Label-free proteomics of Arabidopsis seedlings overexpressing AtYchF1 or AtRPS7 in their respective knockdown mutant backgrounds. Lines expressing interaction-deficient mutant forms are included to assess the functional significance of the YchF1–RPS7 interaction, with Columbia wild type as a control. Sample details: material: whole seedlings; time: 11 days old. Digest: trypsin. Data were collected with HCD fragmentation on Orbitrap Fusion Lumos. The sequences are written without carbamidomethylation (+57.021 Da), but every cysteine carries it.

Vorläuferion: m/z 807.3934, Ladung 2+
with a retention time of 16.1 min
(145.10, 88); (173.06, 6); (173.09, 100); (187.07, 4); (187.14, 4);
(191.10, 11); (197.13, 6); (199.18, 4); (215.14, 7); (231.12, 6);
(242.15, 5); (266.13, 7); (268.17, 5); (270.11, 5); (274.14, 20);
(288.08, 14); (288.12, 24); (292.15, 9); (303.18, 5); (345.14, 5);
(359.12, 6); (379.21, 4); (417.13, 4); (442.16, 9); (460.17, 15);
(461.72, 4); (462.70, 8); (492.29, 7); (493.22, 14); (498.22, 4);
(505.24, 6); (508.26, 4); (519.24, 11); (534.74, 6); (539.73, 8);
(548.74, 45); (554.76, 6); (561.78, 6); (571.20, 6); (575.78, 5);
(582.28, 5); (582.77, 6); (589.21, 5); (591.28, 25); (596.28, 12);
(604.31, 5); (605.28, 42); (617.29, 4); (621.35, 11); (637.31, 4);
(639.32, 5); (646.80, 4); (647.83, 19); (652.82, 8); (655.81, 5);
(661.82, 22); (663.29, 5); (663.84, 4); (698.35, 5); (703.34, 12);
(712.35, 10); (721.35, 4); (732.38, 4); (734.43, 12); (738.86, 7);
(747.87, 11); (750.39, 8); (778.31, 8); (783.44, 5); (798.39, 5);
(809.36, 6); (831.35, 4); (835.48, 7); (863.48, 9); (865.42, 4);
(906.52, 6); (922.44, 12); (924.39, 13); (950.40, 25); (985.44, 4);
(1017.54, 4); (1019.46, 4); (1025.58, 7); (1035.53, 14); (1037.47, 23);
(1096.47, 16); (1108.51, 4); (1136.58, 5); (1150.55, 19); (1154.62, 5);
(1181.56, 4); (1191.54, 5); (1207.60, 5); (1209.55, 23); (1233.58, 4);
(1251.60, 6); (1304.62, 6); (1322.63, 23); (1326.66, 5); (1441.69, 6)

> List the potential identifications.
* TADGDEGGKHQLITAT: 0.99

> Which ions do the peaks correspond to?
a2 at 145.10; internal-DG at 173.06; b2 at 173.09; internal-AD at 187.07; internal-IT-28 at 187.14; y2 at 191.10; internal-IT-18 at 197.13; internal-IT at 215.14; internal-QL at 242.15; internal-HQ at 266.13; b3-18 at 270.11; y3-18 at 274.14; internal-DGD at 288.08; b3 at 288.12; y3 at 292.15; b4 at 345.14; internal-ADGD at 359.12; internal-HQL at 379.21; internal-DGDE at 417.13; b5-18 at 442.16; b5 at 460.17; internal-HQLI at 492.29; b11-18^2+ at 539.73; b11^2+ at 548.74; b6-18 at 571.20; b6 at 589.21; b12-18^2+ at 596.28; b12^2+ at 605.28; b13-18^2+ at 652.82; b13^2+ at 661.82; y13^2+ at 663.84; b14-18^2+ at 703.34; b14^2+ at 712.35; y14^2+ at 721.35; b15-18^2+ at 738.86; b15^2+ at 747.87; y7 at 783.44; parent-18^2+ at 798.39; b9 at 831.35; b10-18 at 950.40; y10 at 1025.58; b11 at 1096.47; y11 at 1154.62; a12 at 1181.56; b12-18 at 1191.54; b12 at 1209.55; b13-18 at 1304.62; b13 at 1322.63; y13 at 1326.66; y14 at 1441.69

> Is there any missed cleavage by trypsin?
Count: 1. Location: after K9.